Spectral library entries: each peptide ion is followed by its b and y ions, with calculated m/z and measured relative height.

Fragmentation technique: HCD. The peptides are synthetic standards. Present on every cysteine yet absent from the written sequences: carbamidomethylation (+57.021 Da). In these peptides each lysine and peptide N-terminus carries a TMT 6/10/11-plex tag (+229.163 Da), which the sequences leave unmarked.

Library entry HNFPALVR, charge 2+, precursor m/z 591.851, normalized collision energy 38
175.1190 ... 100 [y1+],
398.7188 ... 28 [b5++],
628.3405 ... 28 [b3+],
816.4727 ... 21 [y7+],
367.2291 ... 15 [b1+],
481.2720 ... 15 [b2+],
796.4304 ... 15 [b5+],
555.3613 ... 14 [y5+],
909.5144 ... 11 [b6+],
702.4297 ... 8 [y6+],
363.2003 ... 7 [b4++],
1008.5828 ... 7 [b7+],
455.2608 ... 5 [b6++],
274.1874 ... 3 [y2+],
387.2714 ... 2 [y3+],
725.3932 ... 1 [b4+]

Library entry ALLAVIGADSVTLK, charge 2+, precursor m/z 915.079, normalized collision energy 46
301.2073 ... 100 [b1+],
414.2914 ... 94 [b2+],
527.3754 ... 76 [b3+],
598.4125 ... 73 [b4+],
376.2757 ... 31 [y1+],
697.4810 ... 23 [b5+],
489.3598 ... 13 [y2+],
590.4075 ... 13 [y3+],
776.5079 ... 5 [y5+],
810.5651 ... 4 [b6+],
689.4759 ... 2 [y4+],
867.5865 ... 2 [b7+],
1019.5934 ... 2 [y8+],
1053.6505 ... 1 [b9+]

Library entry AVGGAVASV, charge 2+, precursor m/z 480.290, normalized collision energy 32
585.3558 ... 100 [b5+],
684.4242 ... 62 [b6+],
205.1183 ... 41 [y2+],
755.4613 ... 25 [b7+],
514.3187 ... 13 [b4+],
118.0863 ... 11 [y1+],
400.2757 ... 5 [b2+],
301.2073 ... 4 [b1+],
276.1554 ... 3 [y3+],
842.4933 ... 3 [b8+],
457.2972 ... 2 [b3+]

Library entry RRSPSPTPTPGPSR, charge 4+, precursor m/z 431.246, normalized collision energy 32
513.2780 ... 100 [y5+],
506.2985 ... 66 [b7++],
416.2252 ... 45 [y4+],
257.1426 ... 34 [y5++],
337.8681 ... 22 [b7+++],
359.2037 ... 21 [y3+],
605.3487 ... 16 [b9++],
175.1190 ... 8 [y1+],
370.2190 ... 7 [b8+++],
403.9016 ... 6 [b9+++],
180.1055 ... 5 [y3++],
262.1510 ... 3 [y2+],
271.8346 ... 3 [b5+++],
356.1928 ... 3 [y7++],
407.2483 ... 3 [b5++],
614.3256 ... 3 [y6+],
682.3858 ... 2 [b11++],
711.3784 ... 2 [y7+],
304.1855 ... 1 [b6+++],
455.7747 ... 1 [b6++]

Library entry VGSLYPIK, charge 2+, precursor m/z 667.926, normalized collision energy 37
586.4125 ... 100 [y3+],
749.4395 ... 64 [b5+],
376.2757 ... 44 [y1+],
473.2921 ... 33 [b3+],
329.2386 ... 22 [b1+],
1006.6135 ... 17 [y7+],
386.2601 ... 12 [b2+],
959.5764 ... 7 [b7+],
489.3598 ... 6 [y2+],
862.5599 ... 5 [y5+],
949.5920 ... 4 [y6+],
846.4922 ... 3 [b6+]

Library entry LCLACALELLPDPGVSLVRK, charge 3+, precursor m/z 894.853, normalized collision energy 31
542.8557 ... 100 [y8++],
1296.7837 ... 16 [y10+],
1598.8484 ... 13 [b12+],
1084.7040 ... 12 [y8+],
648.8955 ... 11 [y10++],
1160.6005 ... 11 [b8+],
918.4739 ... 9 [b6+],
1273.6846 ... 9 [b9+],
1386.7687 ... 9 [b10+],
687.4061 ... 4 [b4+],
847.4368 ... 4 [b5+],
1031.5580 ... 4 [b7+],
705.4375 ... 3 [y11++],
343.2543 ... 2 [b1+],
616.3690 ... 2 [b3+],
761.9796 ... 2 [y12++],
826.5009 ... 2 [y13++],
1170.6527 ... 2 [y19++],
376.2757 ... 1 [y1+],
503.2849 ... 1 [b2+],
883.0429 ... 1 [y14++],
998.5768 ... 1 [y16++],
1034.0953 ... 1 [y17++],
1409.8678 ... 1 [y11+]

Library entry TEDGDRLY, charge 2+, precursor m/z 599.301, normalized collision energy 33
623.3148 ... 100 [y5+],
575.2874 ... 90 [b3+],
452.2221 ... 82 [b6++],
451.2664 ... 54 [y3+],
747.3358 ... 53 [b5+],
460.2605 ... 22 [b2+],
508.7641 ... 20 [b7++],
182.0812 ... 17 [y1+],
738.3417 ... 13 [y6+],
867.3843 ... 9 [y7+],
295.1652 ... 8 [y2+],
331.2179 ... 7 [b1+],
632.3089 ... 6 [b4+]

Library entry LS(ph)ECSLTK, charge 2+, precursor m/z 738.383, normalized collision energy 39
376.2757 ... 100 [y1+],
343.2543 ... 72 [b1+],
477.3234 ... 57 [y2+],
677.4395 ... 26 [y4+],
590.4075 ... 25 [y3+],
837.4702 ... 24 [y5+],
966.5128 ... 16 [y6+],
510.2526 ... 4 [b2+]

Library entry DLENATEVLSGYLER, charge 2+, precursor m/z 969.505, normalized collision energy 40
345.1971 ... 100 [b1+],
175.1190 ... 62 [y1+],
1002.4941 ... 42 [b7+],
587.3238 ... 35 [b3+],
701.3668 ... 34 [b4+],
458.2812 ... 29 [b2+],
772.4039 ... 23 [b5+],
1101.5625 ... 17 [b8+],
936.5149 ... 16 [y8+],
1593.8119 ... 15 [y14+],
724.3624 ... 14 [y6+],
873.4515 ... 13 [b6+],
1351.6852 ... 12 [y12+],
1166.6052 ... 11 [y10+],
637.3304 ... 10 [y5+],
837.4465 ... 10 [y7+],
1237.6423 ... 9 [y11+],
1480.7278 ... 9 [y13+],
304.1616 ... 7 [y2+],
1065.5575 ... 6 [y9+],
417.2456 ... 5 [y3+],
1214.6466 ... 5 [b9+],
580.3090 ... 3 [y4+]

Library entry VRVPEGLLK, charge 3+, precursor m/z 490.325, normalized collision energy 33
376.2757 ... 100 [y1+],
489.3598 ... 93 [y2+],
490.8082 ... 85 [b7++],
405.7554 ... 49 [b5++],
659.4653 ... 47 [y4+],
434.2661 ... 33 [b6++],
292.7077 ... 21 [b3++],
867.5250 ... 19 [b6+],
584.4081 ... 18 [b3+],
885.5607 ... 14 [y6+],
443.2840 ... 13 [y6++],
547.3502 ... 13 [b8++],
788.5079 ... 12 [y5+],
341.2341 ... 9 [b4++],
243.1735 ... 8 [b2++],
485.3397 ... 8 [b2+],
602.4438 ... 8 [y3+],
810.5035 ... 7 [b5+],
245.1835 ... 6 [y2++],
980.6090 ... 5 [b7+]

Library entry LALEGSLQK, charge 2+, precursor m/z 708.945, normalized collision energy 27
761.4719 ... 100 [y5+],
656.4180 ... 88 [b4+],
343.2543 ... 85 [b1+],
414.2914 ... 80 [b2+],
1074.6356 ... 63 [y8+],
527.3754 ... 61 [b3+],
890.5145 ... 56 [y6+],
376.2757 ... 43 [y1+],
1003.5985 ... 43 [y7+],
504.3343 ... 38 [y2+],
1041.6141 ... 31 [b8+],
800.4716 ... 26 [b6+],
913.5556 ... 23 [b7+],
617.4184 ... 19 [y3+],
704.4504 ... 17 [y4+],
713.4395 ... 13 [b5+]

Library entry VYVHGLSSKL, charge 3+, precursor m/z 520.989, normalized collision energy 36
591.3704 ... 100 [b3+],
393.2290 ... 98 [b5++],
663.4238 ... 73 [y4+],
364.7183 ... 70 [b4++],
833.5294 ... 52 [y6+],
492.3019 ... 38 [b2+],
576.3918 ... 29 [y3+],
776.5079 ... 17 [y5+],
485.7978 ... 14 [y7++],
489.3598 ... 13 [y2+],
449.7710 ... 11 [b6++],
329.2386 ... 10 [b1+],
728.4293 ... 6 [b4+],
785.4507 ... 5 [b5+],
536.8030 ... 2 [b8++],
970.5883 ... 2 [y7+],
132.1019 ... 1 [y1+]

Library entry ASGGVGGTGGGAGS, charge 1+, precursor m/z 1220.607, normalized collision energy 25
601.3507 ... 100 [b5+],
1058.5428 ... 77 [b12+],
816.4413 ... 56 [b8+],
1115.5642 ... 49 [b13+],
658.3721 ... 35 [b6+],
920.4068 ... 33 [y13+],
930.4843 ... 29 [b10+],
715.3936 ... 26 [b7+],
388.2393 ... 22 [b2+],
873.4628 ... 20 [b9+],
987.5057 ... 20 [b11+],
502.2823 ... 18 [b4+],
620.2634 ... 18 [y9+],
301.2073 ... 17 [b1+],
776.3533 ... 10 [y11+],
833.3748 ... 10 [y12+],
445.2608 ... 9 [b3+]